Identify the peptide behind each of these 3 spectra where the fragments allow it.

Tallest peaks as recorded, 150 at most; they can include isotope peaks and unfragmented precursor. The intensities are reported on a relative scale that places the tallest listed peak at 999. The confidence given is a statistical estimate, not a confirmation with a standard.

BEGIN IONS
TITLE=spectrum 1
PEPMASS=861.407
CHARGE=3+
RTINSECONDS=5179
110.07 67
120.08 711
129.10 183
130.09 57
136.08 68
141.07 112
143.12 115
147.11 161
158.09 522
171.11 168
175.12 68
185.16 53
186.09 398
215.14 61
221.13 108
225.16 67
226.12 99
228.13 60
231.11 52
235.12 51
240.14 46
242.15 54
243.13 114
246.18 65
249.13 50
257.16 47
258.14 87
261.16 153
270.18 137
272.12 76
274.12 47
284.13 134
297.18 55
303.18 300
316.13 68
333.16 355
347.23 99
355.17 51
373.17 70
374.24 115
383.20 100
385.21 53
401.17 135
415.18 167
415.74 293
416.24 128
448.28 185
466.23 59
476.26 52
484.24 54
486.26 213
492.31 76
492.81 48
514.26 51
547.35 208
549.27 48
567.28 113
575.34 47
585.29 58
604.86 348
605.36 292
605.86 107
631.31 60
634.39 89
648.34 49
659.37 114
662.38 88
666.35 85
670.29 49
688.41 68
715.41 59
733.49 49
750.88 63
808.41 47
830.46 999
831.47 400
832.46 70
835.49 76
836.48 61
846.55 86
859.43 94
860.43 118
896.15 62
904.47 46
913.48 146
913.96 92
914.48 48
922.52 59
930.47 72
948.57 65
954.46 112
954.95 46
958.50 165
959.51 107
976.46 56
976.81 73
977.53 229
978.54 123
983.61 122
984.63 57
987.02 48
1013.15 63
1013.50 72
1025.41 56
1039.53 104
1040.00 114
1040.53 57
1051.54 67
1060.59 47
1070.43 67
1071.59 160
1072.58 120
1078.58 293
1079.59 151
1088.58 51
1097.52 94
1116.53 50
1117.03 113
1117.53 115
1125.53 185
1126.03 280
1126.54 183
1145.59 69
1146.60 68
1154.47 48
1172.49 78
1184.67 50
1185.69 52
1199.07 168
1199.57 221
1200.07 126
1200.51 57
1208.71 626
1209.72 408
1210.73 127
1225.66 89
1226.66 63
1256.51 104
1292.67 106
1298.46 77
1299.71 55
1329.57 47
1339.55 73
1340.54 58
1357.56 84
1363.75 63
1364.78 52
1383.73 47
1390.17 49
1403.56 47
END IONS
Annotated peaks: imm. F at 120.08; y1-H2O at 129.10; y1-NH3 at 130.09; internal-GL-CO at 143.12; y1 at 147.11; a2 at 158.09; internal-GL at 171.11; b2 at 186.09; internal-TF-CO at 221.13; internal-TF-H2O at 231.11; internal-GLS-H2O at 240.14; y2 at 246.18; internal-TF at 249.13; internal-GLS at 258.14; internal-PAD at 284.13; b3-NH3 at 316.13; b3 at 333.16; y3 at 347.23; internal-PADV at 383.20; y8 2+ at 415.74; y8 2+ 13C at 416.24; y4 at 448.28; internal-PADVT at 484.24; y5 at 547.35; internal-PADVTT at 585.29; y6 at 662.38; y8 at 830.46; y8 13C at 831.47; y9 at 977.53; y9 13C at 978.54; y10 at 1078.58; y10 13C at 1079.59; y22-H2O 2+ at 1116.53; y22-H2O 2+ 13C at 1117.03; y22-H2O 2+ 13C2 at 1117.53; y22 2+ at 1125.53; y22 2+ 13C at 1126.03; y22 2+ 13C2 at 1126.54; y23 2+ at 1199.07; y23 2+ 13C at 1199.57; y23 2+ 13C2 at 1200.07; y11 at 1225.66; y11 13C at 1226.66; b13 at 1256.51; a14 at 1329.57; b14-H2O at 1339.55; b14-H2O 13C at 1340.54; b14 at 1357.56; y13 at 1383.73
Assignment: NAFGDGLSQSAEGTFTFPADVTTVK plus a sodium ion in place of a proton (+21.982 Da), site not determined (high)

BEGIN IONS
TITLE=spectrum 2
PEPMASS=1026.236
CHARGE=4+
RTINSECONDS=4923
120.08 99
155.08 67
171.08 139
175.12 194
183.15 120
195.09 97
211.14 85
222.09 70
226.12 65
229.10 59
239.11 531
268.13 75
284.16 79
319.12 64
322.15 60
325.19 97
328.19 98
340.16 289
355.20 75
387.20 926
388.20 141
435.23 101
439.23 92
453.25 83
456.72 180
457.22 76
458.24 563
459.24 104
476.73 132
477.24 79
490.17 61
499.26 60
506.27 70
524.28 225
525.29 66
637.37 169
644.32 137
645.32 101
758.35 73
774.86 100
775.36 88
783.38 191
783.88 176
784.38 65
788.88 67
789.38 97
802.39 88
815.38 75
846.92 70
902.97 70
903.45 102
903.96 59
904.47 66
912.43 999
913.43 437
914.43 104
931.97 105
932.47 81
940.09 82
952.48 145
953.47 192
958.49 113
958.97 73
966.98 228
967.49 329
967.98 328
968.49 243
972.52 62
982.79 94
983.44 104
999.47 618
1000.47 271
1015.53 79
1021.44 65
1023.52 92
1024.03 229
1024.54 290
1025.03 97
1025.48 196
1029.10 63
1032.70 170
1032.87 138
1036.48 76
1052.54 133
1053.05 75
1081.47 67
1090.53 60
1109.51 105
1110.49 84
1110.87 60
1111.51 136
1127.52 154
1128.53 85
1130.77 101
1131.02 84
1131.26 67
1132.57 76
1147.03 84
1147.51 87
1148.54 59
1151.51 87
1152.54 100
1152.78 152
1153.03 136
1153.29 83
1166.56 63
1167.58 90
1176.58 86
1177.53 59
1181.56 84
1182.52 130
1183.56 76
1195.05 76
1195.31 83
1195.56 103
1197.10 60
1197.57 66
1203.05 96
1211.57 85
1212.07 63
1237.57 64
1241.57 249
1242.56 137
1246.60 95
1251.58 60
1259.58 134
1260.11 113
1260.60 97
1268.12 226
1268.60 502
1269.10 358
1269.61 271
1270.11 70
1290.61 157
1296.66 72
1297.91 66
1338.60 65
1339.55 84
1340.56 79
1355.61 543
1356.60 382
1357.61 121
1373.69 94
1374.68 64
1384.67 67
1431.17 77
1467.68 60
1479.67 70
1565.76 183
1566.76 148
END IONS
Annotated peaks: imm. F at 120.08; internal-PG at 155.08; y1 at 175.12; internal-PI-CO at 183.15; internal-PI at 211.14; internal-NN at 229.10; b2 at 239.11; b3-H2O at 322.15; internal-NPI at 325.19; b3 at 340.16; y3 at 387.20; y3 13C at 388.20; b4-H2O at 435.23; internal-NPIN at 439.23; b4 at 453.25; y8 2+ at 456.72; y8 2+ 13C at 457.22; y4 at 458.24; y4 13C at 459.24; b5-H2O at 506.27; b5 at 524.28; b5 13C at 525.29; b6 at 637.37; y5 at 644.32; y5 13C at 645.32; y6 at 758.35; y14-NH3 2+ at 774.86; y14-NH3 2+ 13C at 775.36; y14 2+ at 783.38; y14 2+ 13C at 783.88; y14 2+ 13C2 at 784.38; y7 at 815.38; b15 2+ at 846.92; b16 2+ at 903.45; b16 2+ 13C at 903.96; b16 2+ 13C2 at 904.47; y8 at 912.43; y8 13C at 913.43; b17 2+ at 931.97; b17 2+ 13C at 932.47; b18-H2O 2+ at 958.49; b18-NH3 2+ at 958.97; b18 2+ at 967.49; b18 2+ 13C at 967.98; b18 2+ 13C2 at 968.49; y9 at 999.47; y9 13C at 1000.47; b19 2+ at 1024.03; b19 2+ 13C at 1024.54; b19 2+ 13C2 at 1025.03; b20 2+ at 1052.54; b20 2+ 13C at 1053.05; y10-H2O at 1109.51; y10-NH3 at 1110.49; y21-NH3 2+ at 1111.51; y10 at 1127.52; b21 2+ at 1132.57; y22 2+ at 1148.54; b22-NH3 2+ at 1167.58; b23-NH3 2+ at 1203.05; b23 2+ at 1211.57; b23 2+ 13C at 1212.07; y11 at 1241.57; b24-H2O 2+ at 1259.58; b24-NH3 2+ at 1260.11; b24 2+ at 1268.60; b24 2+ 13C at 1269.10; b24 2+ 13C2 at 1269.61; b24 2+ 13C3 at 1270.11; y12-NH3 at 1338.60; y12 at 1355.61; y12 13C at 1356.60; y12 13C2 at 1357.61; b26 2+ at 1373.69; y14 at 1565.76; y14 13C at 1566.76
Assignment: THTIAINNANTFQHQ[Deamidated]LGALGC[Carbamidomethyl]SANPINNQSPGNWAPDR as its M+1 isotope (low); THTIAINNAN[Deamidated]TFQHQLGALGC[Carbamidomethyl]SAN[Deamidated]PINNQSPGNWAPDR (very low); THTIAINN[Deamidated]ANTFQHQLGALGC[Carbamidomethyl]SAN[Deamidated]PINNQSPGNWAPDR (very low); THTIAIN[Deamidated]NANTFQHQLGALGC[Carbamidomethyl]SAN[Deamidated]PINNQSPGNWAPDR (very low)

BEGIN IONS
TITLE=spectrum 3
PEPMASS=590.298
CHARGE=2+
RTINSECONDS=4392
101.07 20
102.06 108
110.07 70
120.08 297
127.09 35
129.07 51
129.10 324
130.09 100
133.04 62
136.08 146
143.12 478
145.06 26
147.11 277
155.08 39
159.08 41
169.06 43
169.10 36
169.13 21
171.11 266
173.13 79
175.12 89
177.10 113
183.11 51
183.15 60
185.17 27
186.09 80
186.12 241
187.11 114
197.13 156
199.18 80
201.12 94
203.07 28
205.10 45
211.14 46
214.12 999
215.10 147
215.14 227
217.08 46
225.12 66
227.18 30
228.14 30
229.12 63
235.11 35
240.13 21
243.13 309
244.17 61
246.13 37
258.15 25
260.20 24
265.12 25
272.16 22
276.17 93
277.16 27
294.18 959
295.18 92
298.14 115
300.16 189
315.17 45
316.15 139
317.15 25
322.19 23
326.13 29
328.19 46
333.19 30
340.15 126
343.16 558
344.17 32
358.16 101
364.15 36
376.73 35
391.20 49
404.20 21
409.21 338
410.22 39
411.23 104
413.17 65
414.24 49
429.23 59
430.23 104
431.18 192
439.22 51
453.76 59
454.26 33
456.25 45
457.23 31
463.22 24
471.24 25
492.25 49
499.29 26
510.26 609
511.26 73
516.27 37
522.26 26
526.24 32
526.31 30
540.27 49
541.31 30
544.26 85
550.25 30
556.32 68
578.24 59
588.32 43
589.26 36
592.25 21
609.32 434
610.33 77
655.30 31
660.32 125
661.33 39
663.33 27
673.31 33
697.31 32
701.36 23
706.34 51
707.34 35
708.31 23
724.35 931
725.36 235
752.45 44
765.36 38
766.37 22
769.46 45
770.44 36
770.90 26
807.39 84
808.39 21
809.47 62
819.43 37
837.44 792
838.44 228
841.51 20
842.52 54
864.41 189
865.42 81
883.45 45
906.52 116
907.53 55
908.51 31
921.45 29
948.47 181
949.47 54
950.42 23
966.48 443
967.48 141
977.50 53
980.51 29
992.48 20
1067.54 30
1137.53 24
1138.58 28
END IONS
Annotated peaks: imm. E at 102.06; imm. F at 120.08; y1-H2O at 129.10; y1-NH3 at 130.09; y1 at 147.11; internal-VT-CO at 173.13; internal-VT-H2O at 183.11; a2 at 186.12; internal-DV-CO at 187.11; internal-VT at 201.12; b2 at 214.12; internal-DV at 215.10; internal-LE-CO at 215.14; internal-TD at 217.08; internal-LE-H2O at 225.12; internal-ID at 229.12; internal-LE at 243.13; y2-H2O at 276.17; y2-NH3 at 277.16; y2 at 294.18; y2 13C at 295.18; internal-DVT-H2O at 298.14; a3 at 315.17; internal-DVT at 316.15; internal-DVT 13C at 317.15; internal-IDV at 328.19; internal-EID-H2O at 340.15; b3 at 343.16; b3 13C at 344.17; internal-EID at 358.16; internal-TDF at 364.15; y3-H2O at 391.20; y3 at 409.21; y3 13C at 410.22; internal-IDVT at 429.23; internal-DVTD at 431.18; b4 at 456.25; internal-EIDV at 457.23; internal-VTDF at 463.22; internal-LEID at 471.24; y4-H2O at 492.25; y4 at 510.26; y4 13C at 511.26; y5 at 609.32; y5 13C at 610.33; y6-H2O at 706.34; y6-H2O 13C at 707.34; y6 at 724.35; y6 13C at 725.36; y7-H2O at 819.43; y7 at 837.44; y7 13C at 838.44; y8-H2O at 948.47; y8-H2O 13C at 949.47; y8 at 966.48; y8 13C at 967.48
Assignment: [Carbamyl]-GLEIDVTDFK (high)
Elemental formula: C52H82N12O19; Share of listed intensity explained: 68%; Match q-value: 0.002

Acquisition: Digested with trypsin. MS/MS acquired on LTQ Orbitrap Velos.